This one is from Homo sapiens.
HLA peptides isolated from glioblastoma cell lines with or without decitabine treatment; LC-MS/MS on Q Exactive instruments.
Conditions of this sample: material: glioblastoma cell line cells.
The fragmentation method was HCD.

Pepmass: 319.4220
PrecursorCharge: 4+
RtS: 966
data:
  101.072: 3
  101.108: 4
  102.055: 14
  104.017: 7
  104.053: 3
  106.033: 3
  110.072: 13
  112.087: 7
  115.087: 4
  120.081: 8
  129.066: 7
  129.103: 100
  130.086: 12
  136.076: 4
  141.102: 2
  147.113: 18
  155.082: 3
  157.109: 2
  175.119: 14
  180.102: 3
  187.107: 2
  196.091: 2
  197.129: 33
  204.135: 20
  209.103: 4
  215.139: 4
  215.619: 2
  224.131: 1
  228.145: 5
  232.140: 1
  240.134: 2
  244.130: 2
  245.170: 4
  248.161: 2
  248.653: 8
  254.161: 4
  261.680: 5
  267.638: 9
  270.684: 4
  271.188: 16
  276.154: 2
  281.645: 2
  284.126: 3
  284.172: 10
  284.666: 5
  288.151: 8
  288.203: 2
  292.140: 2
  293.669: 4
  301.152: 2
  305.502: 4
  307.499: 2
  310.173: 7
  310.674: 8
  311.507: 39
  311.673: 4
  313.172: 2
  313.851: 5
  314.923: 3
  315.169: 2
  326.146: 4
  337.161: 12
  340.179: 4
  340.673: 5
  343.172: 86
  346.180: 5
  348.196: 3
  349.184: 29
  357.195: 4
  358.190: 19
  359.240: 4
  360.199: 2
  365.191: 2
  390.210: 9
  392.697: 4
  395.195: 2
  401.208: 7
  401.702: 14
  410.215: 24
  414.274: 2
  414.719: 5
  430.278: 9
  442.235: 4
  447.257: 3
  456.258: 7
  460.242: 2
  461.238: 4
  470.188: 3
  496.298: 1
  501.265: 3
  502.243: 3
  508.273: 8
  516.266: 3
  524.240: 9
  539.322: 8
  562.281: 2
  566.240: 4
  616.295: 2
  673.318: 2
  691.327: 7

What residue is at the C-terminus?
The residue is lysine (K).

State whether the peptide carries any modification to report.
No modifications to list.

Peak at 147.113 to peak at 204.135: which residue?
Between the peaks lies a gap of 57.022, matching glycine (G), for which the residue mass is 57.021.

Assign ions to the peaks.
{"y1-18": 129.103, "b3": 343.172, "y8^3": 311.507, "y7^2": 410.215, "y2": 204.135, "y1": 147.113, "E immonium": 102.055, "y7-17^2": 401.702, "y1-17": 130.086, "y6-18^2": 337.161, "R-17 immonium": 112.087, "b4": 456.258, "y7-18^2": 401.208, "y6": 691.327, "b2": 228.145, "b7^2": 414.719, "K immonium": 101.108, "b3-17": 326.146, "internal-KEDK": 501.265, "b6-18^2": 348.196, "precursor-18^4": 314.923, "y4": 447.257, "y4-17^2": 215.619, "y5^2": 281.645, "y2-17": 187.107, "y6-18": 673.318, "precursor-17^4": 315.169, "y5": 562.281, "y3-18": 301.152, "y4^2": 224.131}

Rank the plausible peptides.
RADIKEDKDGK
Probability: 0.90
Could also be: nothing close

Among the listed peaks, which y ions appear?
y1, y2, y4, y5, y6, y7 and y8.

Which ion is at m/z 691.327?
Ion y6 is the peak at m/z 691.327: the last 6 residues (EDKDGK), charge 1+.